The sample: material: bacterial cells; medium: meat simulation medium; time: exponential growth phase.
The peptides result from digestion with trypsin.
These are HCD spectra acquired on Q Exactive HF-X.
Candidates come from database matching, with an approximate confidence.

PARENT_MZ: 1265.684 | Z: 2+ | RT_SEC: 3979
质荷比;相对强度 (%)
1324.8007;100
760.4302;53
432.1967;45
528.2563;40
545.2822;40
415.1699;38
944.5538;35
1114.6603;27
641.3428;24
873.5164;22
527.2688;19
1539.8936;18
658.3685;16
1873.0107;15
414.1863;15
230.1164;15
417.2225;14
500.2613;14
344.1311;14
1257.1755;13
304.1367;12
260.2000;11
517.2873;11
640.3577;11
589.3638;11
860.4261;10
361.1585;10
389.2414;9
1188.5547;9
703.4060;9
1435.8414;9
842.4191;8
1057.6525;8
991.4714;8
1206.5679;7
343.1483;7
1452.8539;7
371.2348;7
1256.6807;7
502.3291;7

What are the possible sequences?
QTMAIISDMSQPLGLAIGNSLEIK
Reliability: firm
Also possible: nothing close

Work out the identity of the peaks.
230.1164 b2 | 260.2000 y2 | 304.1367 TMA internal | 343.1483 b3-H2O | 344.1311 b3-NH3 | 361.1585 b3 | 371.2348 y3-H2O | 389.2414 y3 | 414.1863 b4-H2O | 415.1699 b4-NH3 | 417.2225 TMAI internal | 432.1967 b4 | 502.3291 y4 | 517.2873 a5 | 527.2688 b5-H2O | 528.2563 b5-NH3 | 545.2822 b5 | 589.3638 y5 | 640.3577 b6-H2O | 641.3428 b6-NH3 | 658.3685 b6 | 703.4060 y6 | 760.4302 y7 | 842.4191 b8-H2O | 860.4261 b8 | 873.5164 y8 | 944.5538 y9 | 991.4714 b9 | 1114.6603 y11 | 1188.5547 b11-H2O | 1206.5679 b11 | 1256.6807 prec-H2O^2 | 1257.1755 prec-NH3^2 | 1324.8007 y13 | 1435.8414 y14-NH3 | 1452.8539 y14 | 1539.8936 y15 | 1873.0107 y18